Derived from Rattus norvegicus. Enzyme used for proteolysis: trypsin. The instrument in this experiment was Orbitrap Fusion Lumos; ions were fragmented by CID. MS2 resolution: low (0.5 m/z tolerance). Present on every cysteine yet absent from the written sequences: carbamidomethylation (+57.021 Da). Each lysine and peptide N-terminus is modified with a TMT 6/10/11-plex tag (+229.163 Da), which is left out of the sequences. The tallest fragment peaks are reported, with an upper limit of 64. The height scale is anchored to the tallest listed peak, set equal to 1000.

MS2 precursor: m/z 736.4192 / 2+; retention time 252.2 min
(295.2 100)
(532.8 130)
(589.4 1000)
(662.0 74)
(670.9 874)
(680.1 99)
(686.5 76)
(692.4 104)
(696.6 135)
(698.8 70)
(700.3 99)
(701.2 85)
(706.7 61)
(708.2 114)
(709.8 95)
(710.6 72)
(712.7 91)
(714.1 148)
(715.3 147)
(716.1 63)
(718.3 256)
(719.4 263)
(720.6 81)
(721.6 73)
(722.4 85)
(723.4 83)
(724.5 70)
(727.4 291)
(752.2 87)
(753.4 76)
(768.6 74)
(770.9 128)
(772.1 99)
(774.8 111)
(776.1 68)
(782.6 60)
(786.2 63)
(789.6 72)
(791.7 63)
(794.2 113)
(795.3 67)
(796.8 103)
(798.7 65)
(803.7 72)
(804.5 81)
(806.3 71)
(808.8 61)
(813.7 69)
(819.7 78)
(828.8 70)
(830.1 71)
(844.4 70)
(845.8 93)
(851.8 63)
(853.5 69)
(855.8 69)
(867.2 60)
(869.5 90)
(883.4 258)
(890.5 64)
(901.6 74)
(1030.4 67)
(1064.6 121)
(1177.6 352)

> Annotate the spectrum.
[(295.2, "y2 +YL"), (883.4, "y8"), (1030.4, "y9 +F"), (589.4, "b3 +VLF"), (686.5, "b4 +P"), (844.4, "b6 +GT"), (901.6, "b7 +G"), (1064.6, "b8 +Y"), (1177.6, "b9 +L"), (727.4, "precursor-H2O(2+)")]

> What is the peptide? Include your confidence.
VLFPGTGYLYL (0.99)

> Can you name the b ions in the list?
b3, b4, b6, b7, b8 and b9.